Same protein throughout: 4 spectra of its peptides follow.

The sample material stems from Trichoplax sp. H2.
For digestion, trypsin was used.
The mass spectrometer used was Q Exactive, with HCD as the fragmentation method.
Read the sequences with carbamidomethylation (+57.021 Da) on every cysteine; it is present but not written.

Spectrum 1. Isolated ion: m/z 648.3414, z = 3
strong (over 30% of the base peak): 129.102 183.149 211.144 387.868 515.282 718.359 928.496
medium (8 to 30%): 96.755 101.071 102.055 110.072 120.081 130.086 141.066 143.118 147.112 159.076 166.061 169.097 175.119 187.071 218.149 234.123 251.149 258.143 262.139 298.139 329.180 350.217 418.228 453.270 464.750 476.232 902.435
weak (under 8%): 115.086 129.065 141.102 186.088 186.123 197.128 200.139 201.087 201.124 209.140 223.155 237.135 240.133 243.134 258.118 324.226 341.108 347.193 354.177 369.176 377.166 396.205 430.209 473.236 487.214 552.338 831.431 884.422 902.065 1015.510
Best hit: ADGKTPFGQLPILEVDDK (confidence 99%)
Assigned peaks: y1-H2O 129.102, y8 928.496, y6 718.359, y2 262.139, y1 147.112, y1-NH3 130.086, Imm-F 120.081, y8 2+ 464.750, b2 187.071, b9 902.435, Imm-E 102.055, int. PILE 453.270, a2 159.076, Imm-Q 101.071, y4 476.232, y3 377.166, b9-H2O 884.422, int. LPI 324.226, int. PFGQ 430.209, b5 473.236, int. PILEV 552.338, b10 1015.510, b4-H2O 354.177

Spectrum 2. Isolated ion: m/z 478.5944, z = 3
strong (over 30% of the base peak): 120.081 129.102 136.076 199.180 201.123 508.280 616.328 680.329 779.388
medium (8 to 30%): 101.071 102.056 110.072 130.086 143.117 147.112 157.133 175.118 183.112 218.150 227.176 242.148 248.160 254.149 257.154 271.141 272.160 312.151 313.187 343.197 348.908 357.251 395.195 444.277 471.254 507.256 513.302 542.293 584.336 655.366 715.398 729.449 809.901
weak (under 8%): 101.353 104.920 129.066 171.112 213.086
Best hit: ISAIQAAVGDLM[Oxidation]TK (confidence 99%)
Assigned peaks: y6 680.329, y6-CH4SO 616.328, y1-H2O 129.102, y4 508.280, b2 201.123, y7 779.388, y4-CH4SO 444.277, y1 147.112, b3-H2O 254.149, b6 584.336, y7-CH4SO 715.398, y1-NH3 130.086, y2 248.160, b7 655.366, Imm-Q 101.071, int. AIQ 313.187, b3 272.160, b5 513.302, int. AAV 242.148, y3 395.195, b2-H2O 183.112, int. QAA 271.141, y5 2+ 312.151

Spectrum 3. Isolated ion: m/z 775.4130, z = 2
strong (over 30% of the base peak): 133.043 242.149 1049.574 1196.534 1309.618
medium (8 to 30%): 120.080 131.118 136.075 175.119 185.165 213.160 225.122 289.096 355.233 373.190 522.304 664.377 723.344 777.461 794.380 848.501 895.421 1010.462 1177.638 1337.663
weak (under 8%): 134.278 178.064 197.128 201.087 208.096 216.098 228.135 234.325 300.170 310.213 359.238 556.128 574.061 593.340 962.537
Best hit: VLCQSNAIAAYLAR (confidence 99%)
Assigned peaks: Imm-C(cam) 133.043, y10 1049.574, y6 664.377, y7 777.461, y11 1177.638, a2 185.165, y12 1337.663, b2 213.160, y1 175.119, Imm-Y 136.075, y4 522.304, y8 848.501, b3 373.190, y9 962.537, y5 593.340, y3 359.238
Likely interfering peptide: LQIWDTAGQESFR [z=2] - b2 242.149, b3 355.233, y6 723.344, y7 794.380, y8 895.421, y10 1196.534, y11 1309.618

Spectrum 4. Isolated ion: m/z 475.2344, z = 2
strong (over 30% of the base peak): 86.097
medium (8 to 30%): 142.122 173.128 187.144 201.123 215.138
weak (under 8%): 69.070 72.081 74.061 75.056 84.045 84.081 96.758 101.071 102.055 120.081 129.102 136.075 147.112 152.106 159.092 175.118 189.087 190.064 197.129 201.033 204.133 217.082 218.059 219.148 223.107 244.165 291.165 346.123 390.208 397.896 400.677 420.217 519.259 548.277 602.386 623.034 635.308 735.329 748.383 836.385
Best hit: ITSEEWGK (confidence 99%)
Assigned peaks: Imm-L/I 86.097, a2 187.144, b2 215.138, y3 390.208, y6 735.329, y2 204.133, y1-H2O 129.102, y1 147.112, y7 836.385, int. SEE 346.123, Imm-K-NH3 84.081, y4 519.259, Imm-W 159.092, Imm-E 102.055, Imm-E-H2O 84.045, int. TS 189.087, Imm-T 74.061, b2-H2O 197.129, int. SE 217.082

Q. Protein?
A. Uncharacterized protein (TRIADDRAFT_37628, B3RW70, Trichoplax adhaerens).

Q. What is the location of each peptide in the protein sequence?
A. ITSEEWGK (34-41), ADGKTPFGQLPILEVDDK (44-61), VLCQSNAIAAYLAR (62-75), ISAIQAAVGDLMTK (90-103).

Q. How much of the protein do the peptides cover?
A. The sequence coverage is 54 of 205 residues, equal to 26%.